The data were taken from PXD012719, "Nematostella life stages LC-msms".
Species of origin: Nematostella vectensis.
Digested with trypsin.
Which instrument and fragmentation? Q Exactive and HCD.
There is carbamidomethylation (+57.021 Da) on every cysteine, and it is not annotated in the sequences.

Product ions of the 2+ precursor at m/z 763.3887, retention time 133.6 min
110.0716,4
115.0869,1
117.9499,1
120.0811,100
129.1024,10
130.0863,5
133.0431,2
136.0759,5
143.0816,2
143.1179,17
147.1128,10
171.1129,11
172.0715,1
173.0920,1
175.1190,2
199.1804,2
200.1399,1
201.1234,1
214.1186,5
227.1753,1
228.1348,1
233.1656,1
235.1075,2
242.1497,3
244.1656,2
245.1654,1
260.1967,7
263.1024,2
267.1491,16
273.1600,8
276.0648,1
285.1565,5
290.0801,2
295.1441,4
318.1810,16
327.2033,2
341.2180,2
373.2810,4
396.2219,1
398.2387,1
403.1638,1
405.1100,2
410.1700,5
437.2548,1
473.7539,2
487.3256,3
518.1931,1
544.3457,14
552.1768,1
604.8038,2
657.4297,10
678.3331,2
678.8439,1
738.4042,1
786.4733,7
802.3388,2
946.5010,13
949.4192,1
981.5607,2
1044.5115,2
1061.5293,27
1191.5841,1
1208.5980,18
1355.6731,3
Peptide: GLFFDCELGNLLK (prob. 99%)
Modifications: only the fixed ones
Bond coverage: 11 of 12
From protein: Cytosolic purine 5'-nucleotidase (NEMVEDRAFT_v1g179376, A7RLG5)
Protein positions: 91-103
Neutral mass: 1524.763 Da
Order not fixed by the main ion series: G1-L2
Matched peaks:
imm. F 120.0811
y1-H2O 129.1024
y1-NH3 130.0863
imm. C(cam) 133.0431
a2 143.1179
y1 147.1128
b2 171.1129
internal GN 172.0715
internal LL-CO 199.1804
internal NL-CO 200.1399
internal LL 227.1753
internal NL 228.1348
internal FD-CO 235.1075
y2 260.1967
internal FD 263.1024
internal FF-CO 267.1491
internal DC 276.0648
internal LGN 285.1565
internal CE 290.0801
internal FF 295.1441
b3 318.1810
internal NLL 341.2180
y3 373.2810
internal LGNL 398.2387
internal CEL 403.1638
internal DCE 405.1100
internal FFD 410.1700
y8^2 473.7539
y4 487.3256
internal DCEL 518.1931
y5 544.3457
internal FDCE 552.1768
y10^2 604.8038
y6 657.4297
y11^2 678.3331
y7 786.4733
y8 946.5010
y9-NH3 1044.5115
y9 1061.5293
y10 1208.5980
y11 1355.6731